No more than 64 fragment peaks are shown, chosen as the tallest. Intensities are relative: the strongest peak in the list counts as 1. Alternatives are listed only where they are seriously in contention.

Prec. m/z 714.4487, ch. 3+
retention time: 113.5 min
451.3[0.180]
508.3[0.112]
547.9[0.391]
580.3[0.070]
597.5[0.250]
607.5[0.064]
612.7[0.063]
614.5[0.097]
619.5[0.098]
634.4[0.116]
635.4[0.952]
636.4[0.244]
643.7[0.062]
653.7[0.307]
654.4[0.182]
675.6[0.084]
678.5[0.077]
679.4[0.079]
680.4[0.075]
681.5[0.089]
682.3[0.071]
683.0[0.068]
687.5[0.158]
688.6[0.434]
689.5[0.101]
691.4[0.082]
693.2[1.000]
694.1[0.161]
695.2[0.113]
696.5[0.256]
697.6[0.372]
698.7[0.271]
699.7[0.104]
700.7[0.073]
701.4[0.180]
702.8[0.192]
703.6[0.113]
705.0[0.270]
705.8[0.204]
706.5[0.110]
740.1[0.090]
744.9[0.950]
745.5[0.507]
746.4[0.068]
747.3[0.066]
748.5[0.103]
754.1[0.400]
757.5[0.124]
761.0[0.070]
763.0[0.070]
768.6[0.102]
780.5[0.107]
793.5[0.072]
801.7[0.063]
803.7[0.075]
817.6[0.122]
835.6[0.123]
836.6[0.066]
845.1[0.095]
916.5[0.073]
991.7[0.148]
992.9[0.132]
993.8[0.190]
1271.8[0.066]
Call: (tmtpro)-K(tmtpro)EIDVISIPSK(tmtpro) (confidence 0.99)
PTMs: a TMTpro tag on the N-terminus, a TMTpro tag on K1 and a TMTpro tag on K11
Theoretical neutral mass: 2140.3289 Da
Error: -2.2 ppm
Intensity explained: 35%
Bonds covered: 7 of 10
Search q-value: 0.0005
From protein: Kinesin-like protein KIF2C (KIF2C, Q99661)
Position in protein: 276-286
Organism: Homo sapiens
Order taken from the database: E2-D4, P9-S10
Peak annotations: y1+ (451.3), y3+ (635.4), y4+ (748.5), y5+ (835.6), y10++ (702.8), b4++ (547.9), b5++ (597.5), b6++ (653.7), b7++ (697.6), b8++ (754.1), b7-H2O++ (688.6), b9-H2O++ (793.5), y3+ 13C (636.4), y5+ 13C (836.6)

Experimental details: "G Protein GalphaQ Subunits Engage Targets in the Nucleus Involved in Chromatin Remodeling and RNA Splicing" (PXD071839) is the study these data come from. The sample analysed here came from Homo sapiens. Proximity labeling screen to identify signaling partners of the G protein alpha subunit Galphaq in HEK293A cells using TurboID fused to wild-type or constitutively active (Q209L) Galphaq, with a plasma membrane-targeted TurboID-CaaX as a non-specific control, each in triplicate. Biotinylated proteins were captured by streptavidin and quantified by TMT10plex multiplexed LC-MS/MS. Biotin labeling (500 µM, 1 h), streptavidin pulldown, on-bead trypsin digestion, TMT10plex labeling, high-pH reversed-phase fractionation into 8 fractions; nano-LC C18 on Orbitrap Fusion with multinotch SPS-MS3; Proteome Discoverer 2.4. Recorded for this sample: strain: HEK293A; material: cells; extract: streptavidin pulldown of biotinylated proteins; multiplexed conditions: Galphaq(Q209L)-TurboID, Galphaq(wild type)-TurboID, TurboID-CaaX control. The sample was digested using trypsin. Peptides were fragmented with CID and the spectra were recorded on Orbitrap Fusion. Fragment m/z values are accurate only to about 0.5.